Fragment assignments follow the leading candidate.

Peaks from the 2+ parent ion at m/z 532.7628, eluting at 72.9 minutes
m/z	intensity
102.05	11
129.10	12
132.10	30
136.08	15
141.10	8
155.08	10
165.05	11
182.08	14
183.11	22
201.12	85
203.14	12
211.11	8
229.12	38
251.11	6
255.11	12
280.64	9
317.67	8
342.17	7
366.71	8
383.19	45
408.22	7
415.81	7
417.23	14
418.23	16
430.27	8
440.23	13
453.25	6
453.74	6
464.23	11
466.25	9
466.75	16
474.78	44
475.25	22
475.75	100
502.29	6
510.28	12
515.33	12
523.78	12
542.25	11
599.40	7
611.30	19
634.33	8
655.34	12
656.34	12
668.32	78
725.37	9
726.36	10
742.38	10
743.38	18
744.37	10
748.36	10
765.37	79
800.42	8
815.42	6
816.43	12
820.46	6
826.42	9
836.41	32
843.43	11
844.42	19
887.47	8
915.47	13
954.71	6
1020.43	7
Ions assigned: [(102.05, "a1"), (201.12, "a2"), (211.11, "b2-H2O"), (229.12, "b2"), (251.11, "y2"), (383.19, "y7++"), (464.23, "y4"), (611.30, "y5"), (668.32, "y6"), (765.37, "y7"), (836.41, "y8"), (887.47, "a9"), (915.47, "b9")]
Hits: {"EVAPGFGRTM": "99%"}
Modified residues: none
Monoisotopic mass: 1063.5121 Da
Error: -1.0 ppm
Explained intensity: 39%
Cleavages seen: 7 of 9
Taxon: Homo sapiens
Neutral mass: 1063.511 Da
Order not fixed by the main ion series: E1-V2, G7-R8

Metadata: This one is from Homo sapiens. Sample conditions: material: peripheral blood mononuclear cells; clinical group: acute myeloid leukemia; extract: HLA-bound peptides (immunoprecipitation). The peptides under study were measured in the absence of a protease digestion step. MS/MS fragmentation: HCD.